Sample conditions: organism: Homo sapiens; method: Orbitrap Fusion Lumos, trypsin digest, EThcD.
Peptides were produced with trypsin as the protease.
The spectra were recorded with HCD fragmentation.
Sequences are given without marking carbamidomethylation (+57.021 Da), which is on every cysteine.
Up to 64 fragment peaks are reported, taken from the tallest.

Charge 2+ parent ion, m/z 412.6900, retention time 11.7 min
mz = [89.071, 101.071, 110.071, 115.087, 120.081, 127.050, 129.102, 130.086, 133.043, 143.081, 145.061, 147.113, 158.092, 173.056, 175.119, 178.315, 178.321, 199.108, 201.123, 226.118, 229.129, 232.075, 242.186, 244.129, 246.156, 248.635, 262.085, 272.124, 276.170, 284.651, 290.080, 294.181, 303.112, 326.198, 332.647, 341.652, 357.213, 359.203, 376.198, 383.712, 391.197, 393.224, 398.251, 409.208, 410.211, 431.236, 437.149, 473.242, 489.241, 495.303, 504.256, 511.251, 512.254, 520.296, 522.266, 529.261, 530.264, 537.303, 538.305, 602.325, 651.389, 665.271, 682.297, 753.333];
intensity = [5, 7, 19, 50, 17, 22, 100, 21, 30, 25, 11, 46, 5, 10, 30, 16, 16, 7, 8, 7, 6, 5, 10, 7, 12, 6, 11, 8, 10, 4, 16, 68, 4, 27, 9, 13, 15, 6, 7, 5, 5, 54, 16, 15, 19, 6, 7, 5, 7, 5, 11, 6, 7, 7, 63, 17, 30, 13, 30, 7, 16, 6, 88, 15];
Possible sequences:
1) AACEFAR | 99%
Modified residues: only the fixed ones
Elemental formula: C34H53N11O11S
Monoisotopic mass: 823.3647 Da
Intensity explained: 39%
Bonds covered: 6 of 6
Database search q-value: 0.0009
Observed mass: 823.365 Da
Peptide ends: one end was not made by the enzyme
Interpreted peaks: 115.087 -> a2+; 120.081 -> imm F; 133.043 -> imm C(cam); 143.081 -> b2+; 158.092 -> y1-NH3+; 175.119 -> y1+; 229.129 -> y2-NH3+; 246.156 -> y2+; 303.112 -> b3+; 332.647 -> y5-H2O++; 341.652 -> y5++; 376.198 -> y3-NH3+; 393.224 -> y3+; 437.149 -> int. CEF; 504.256 -> y4-H2O+; 522.266 -> y4+; 665.271 -> y5-NH3+; 682.297 -> y5+; 753.333 -> y6+